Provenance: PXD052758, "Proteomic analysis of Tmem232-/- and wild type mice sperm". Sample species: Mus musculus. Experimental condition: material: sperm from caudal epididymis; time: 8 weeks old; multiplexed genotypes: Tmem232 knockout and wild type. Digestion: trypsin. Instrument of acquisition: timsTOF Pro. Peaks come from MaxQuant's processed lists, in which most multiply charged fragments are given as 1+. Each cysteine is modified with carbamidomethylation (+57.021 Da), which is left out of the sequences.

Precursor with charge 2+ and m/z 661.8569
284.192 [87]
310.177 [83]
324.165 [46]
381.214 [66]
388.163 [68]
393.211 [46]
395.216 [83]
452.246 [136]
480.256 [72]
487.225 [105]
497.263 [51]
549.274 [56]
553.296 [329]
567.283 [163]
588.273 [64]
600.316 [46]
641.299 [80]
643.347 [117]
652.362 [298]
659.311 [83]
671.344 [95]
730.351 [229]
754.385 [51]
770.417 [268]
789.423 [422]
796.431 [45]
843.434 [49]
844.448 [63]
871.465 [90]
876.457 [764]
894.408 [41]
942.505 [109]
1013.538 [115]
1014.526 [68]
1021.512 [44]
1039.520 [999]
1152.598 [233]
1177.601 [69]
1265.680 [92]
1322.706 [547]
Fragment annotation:
mz,ion
310.18,y2 +YK
381.21,y3 +A
452.25,y4 +A
553.30,y5 +T
652.36,y6 +V
789.42,y7 +H
395.22,y7^2+
876.46,y8 +S
1039.52,y9 +Y
1152.60,y10 +I
1265.68,y11 +L
284.19,b3 +GLI
671.34,b6 +YSH
770.42,b7 +V
871.47,b8 +T
942.51,b9 +A
1013.54,b10 +A
1021.51,y9-H2O
1322.71,precursor
324.17,SHV internal
388.16,YSH internal
487.23,YSHV internal
Shortlist: {"GLIYSHVTAAYK": "confident"}
Error: -2.9 ppm; Cleavages seen: 10 of 11; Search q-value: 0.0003; Species: Mus musculus; Precursor neutral mass: 1321.699 Da